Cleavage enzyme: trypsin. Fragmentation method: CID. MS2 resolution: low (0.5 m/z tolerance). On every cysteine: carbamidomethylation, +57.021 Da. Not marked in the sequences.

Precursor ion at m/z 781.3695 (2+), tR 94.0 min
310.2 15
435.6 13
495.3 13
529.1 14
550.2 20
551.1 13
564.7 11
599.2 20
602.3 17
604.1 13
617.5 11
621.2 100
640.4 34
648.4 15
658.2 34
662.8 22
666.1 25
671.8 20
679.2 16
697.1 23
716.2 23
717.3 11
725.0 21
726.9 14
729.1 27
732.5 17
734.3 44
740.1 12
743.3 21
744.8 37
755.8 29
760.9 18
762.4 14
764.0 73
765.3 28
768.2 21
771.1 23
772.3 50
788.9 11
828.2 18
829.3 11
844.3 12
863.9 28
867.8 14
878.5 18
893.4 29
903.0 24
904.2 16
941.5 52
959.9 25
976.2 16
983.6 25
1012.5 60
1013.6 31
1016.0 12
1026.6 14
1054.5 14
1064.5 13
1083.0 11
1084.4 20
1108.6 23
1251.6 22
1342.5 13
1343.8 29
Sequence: (ac)-ANIDMAAVLADMER
Confidence: 0.99
Next best: none
Explained intensity: 34% | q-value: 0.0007
Assignments: y4 = 550.2, y5 = 621.2, y6 = 734.3, y13^2 = 725.0, b6 = 658.2, b7 = 729.1, b8 = 828.2, b9 = 941.5, b10 = 1012.5, b6-H2O = 640.4, p-H2O^2 = 772.3, b8 13C = 829.3, b10 13C = 1013.6